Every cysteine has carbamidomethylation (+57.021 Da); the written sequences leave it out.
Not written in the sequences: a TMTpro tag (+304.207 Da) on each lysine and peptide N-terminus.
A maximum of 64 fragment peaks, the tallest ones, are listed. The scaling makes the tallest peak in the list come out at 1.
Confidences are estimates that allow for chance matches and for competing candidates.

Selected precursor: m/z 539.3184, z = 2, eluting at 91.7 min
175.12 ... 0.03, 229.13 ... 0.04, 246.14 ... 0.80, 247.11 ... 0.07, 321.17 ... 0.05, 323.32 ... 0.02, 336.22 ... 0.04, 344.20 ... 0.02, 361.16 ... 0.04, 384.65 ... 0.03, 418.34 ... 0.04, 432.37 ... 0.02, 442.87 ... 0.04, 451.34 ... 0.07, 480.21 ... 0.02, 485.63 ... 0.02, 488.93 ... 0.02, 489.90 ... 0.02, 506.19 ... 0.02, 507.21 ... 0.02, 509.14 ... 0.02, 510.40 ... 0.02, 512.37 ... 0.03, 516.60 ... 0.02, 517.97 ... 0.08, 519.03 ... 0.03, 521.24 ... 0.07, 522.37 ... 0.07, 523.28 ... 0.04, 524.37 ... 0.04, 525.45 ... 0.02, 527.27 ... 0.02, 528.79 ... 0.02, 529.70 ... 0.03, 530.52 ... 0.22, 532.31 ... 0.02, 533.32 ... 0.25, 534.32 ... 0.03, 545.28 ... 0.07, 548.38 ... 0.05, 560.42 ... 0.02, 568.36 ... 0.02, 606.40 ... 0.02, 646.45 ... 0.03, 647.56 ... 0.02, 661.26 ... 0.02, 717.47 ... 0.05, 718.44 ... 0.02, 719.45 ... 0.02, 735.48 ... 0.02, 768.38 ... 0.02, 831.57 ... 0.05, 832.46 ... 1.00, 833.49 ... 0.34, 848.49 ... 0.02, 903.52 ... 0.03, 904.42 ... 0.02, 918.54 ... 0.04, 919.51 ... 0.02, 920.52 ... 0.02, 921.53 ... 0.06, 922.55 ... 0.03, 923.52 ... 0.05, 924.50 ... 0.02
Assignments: y1 = 175.12; y2-NH3 = 229.13; y2 = 246.14; y3 = 361.16; b1 = 418.34; y5-H2O = 527.27; precursor-H2O(2+) = 530.52; b2 = 533.32; b2 iso1 = 534.32; y5 = 545.28; b3 = 646.45; b4 = 717.47; b4 iso1 = 718.44; b5 = 832.46; b5 iso1 = 833.49; b6 = 903.52; b6 iso1 = 904.42
Potential peptides:
1. IDIAN(deam)AR (99%)
Molecular formula: C40[13C]7H81N11[15N]2O15; Theoretical neutral mass: 1076.6151 Da; Mass error: +6.7 ppm; Matched intensity: 67%; Bonds covered: 6 of 6; From protein: Synaptosomal-associated protein 23 (SNAP23, O00161); Residues: 198-204; Neutral mass: 1076.622 Da; Residues whose order the peaks leave open: none

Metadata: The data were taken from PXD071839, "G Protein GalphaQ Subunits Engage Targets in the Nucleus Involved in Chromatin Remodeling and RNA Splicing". Source organism: Homo sapiens. The sample: strain: HEK293A; material: cells; extract: streptavidin pulldown of biotinylated proteins; multiplexed conditions: Galphaq(Q209L)-TurboID, Galphaq(wild type)-TurboID, TurboID-CaaX control. The proteins underwent trypsin digestion. Instrument and fragmentation method: Orbitrap Fusion, CID. Fragment masses are of low resolution, good to about 0.5 m/z.